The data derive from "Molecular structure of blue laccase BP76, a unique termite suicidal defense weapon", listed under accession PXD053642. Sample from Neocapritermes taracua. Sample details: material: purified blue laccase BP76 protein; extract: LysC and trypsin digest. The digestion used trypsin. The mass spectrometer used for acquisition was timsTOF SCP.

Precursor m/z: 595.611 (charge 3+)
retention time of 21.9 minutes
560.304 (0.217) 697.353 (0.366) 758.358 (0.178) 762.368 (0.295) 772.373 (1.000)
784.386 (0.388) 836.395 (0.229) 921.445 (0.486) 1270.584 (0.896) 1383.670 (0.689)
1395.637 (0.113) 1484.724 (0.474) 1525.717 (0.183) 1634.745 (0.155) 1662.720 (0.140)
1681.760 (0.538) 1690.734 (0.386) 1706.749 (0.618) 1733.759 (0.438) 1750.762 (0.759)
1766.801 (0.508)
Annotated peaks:
y5	560.304
y6 +H	697.353
y7 +S	784.386
y8 +H	921.445
y10 +YW	1270.584
y11 +L	1383.670
y12 +T	1484.724
y13-H2O^2	762.368
Top candidate: NEGTLYWHSHDGLQK (99%)
PTMs: none; Formula: C79H113N23O25; Calculated mass: 1783.8278 Da; Cleavages seen: 7 of 14; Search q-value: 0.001; From protein: Laccase BP76 (A0A0S3AND7); Position in protein: 175-189; Peptide ends: one end was not made by the enzyme